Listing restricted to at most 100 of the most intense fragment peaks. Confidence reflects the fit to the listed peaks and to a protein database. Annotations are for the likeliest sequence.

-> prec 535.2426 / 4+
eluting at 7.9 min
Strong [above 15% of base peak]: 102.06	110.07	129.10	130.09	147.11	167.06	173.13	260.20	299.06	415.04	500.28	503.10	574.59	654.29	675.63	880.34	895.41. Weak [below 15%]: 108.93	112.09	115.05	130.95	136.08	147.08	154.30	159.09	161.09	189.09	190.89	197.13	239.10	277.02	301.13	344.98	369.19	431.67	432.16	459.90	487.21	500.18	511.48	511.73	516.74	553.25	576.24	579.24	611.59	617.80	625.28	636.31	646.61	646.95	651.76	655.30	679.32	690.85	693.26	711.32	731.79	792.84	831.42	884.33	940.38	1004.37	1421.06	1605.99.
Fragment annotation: 147.11 [y1 +K] | 260.20 [y2 +L] | 895.41 [y8] | 516.74 [y9²⁺ +H] | 711.32 [y13²⁺] | 792.84 [y14²⁺ +Y] | 574.59 [y15³⁺ +H] | 646.61 [y17³⁺ +SE] | 675.63 [y18³⁺ +S] | 129.10 [y1-H2O] | 130.09 [y1-NH3] | 831.42 [y8-CH4SO] | 173.13 [a2] | 102.06 [imm E] | 110.07 [imm H] | 136.08 [imm Y] | 646.95 [y17³⁺ isotope]
Peptide call: LSSEHYSSQSHGNSM[Oxidation]TELK (confident, 99%)
Mods: oxidation on M15
Elemental formula: C87H136N26O35S
Calculated monoisotopic mass: 2136.9382 Da
Precursor mass error: +1.4 ppm
Organism: Homo sapiens
Residues whose order the peaks leave open: S3-E4, S7-S10, G12-E17

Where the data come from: Sample origin: Homo sapiens. The digestion used trypsin. Spectra were acquired by HCD fragmentation.